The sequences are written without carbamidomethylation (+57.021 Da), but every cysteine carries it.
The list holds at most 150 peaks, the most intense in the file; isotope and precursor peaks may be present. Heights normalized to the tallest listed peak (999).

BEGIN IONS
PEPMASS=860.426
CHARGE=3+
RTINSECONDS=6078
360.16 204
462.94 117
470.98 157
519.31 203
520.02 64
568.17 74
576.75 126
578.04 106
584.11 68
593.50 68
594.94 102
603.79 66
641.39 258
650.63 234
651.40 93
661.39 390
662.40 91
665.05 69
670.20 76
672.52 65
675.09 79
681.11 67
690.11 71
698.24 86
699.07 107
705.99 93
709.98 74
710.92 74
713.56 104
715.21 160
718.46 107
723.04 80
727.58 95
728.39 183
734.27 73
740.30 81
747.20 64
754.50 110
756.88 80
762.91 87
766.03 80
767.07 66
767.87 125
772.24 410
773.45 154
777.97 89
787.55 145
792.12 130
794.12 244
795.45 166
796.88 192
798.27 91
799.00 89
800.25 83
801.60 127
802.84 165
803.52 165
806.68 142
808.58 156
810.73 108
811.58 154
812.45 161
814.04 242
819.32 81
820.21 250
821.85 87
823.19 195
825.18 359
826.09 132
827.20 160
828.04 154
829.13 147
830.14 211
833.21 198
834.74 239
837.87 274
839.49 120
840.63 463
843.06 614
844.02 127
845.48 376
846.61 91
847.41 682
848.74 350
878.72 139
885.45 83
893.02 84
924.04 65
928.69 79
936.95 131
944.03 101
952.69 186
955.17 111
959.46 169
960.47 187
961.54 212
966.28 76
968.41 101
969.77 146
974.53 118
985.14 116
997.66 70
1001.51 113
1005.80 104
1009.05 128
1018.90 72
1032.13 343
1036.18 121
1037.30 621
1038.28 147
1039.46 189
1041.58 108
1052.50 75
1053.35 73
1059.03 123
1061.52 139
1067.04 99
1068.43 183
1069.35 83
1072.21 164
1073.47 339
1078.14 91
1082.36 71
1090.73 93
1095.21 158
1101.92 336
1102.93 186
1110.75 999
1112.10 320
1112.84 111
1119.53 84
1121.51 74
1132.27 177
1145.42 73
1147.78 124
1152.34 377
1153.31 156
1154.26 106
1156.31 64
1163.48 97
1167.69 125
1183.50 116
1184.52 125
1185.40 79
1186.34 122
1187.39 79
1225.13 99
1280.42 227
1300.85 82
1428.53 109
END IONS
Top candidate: VFLPGNSLMINLQDPSFDDLSEK
Probability: 0.99
Mods: none | Theoretical neutral mass: 2578.2625 Da | Matched intensity: 16% | Residues whose order the peaks leave open: V1-L3, P4-S7, L8-M9, N11-L12, P15-D19, L20-K23
Ion assignments: 1037.30 is y9, 1152.34 is y10, 1280.42 is y11, 754.50 is y13^2, 810.73 is y14^2, 1110.75 is y20^2, 360.16 is b3, 715.21 is b7, 959.46 is b9, 772.24 is b14^2, 1052.50 is b19^2, 1038.28 is y9 iso1, 1153.31 is y10 iso1

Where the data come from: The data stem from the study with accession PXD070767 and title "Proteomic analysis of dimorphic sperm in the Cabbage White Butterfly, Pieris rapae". Taxonomy: Pieris rapae rapae. enzyme=trypsin. MS2 spectra: CID, acquired on Orbitrap Fusion Lumos. Low-resolution MS/MS; allow 0.5 m/z on fragment masses.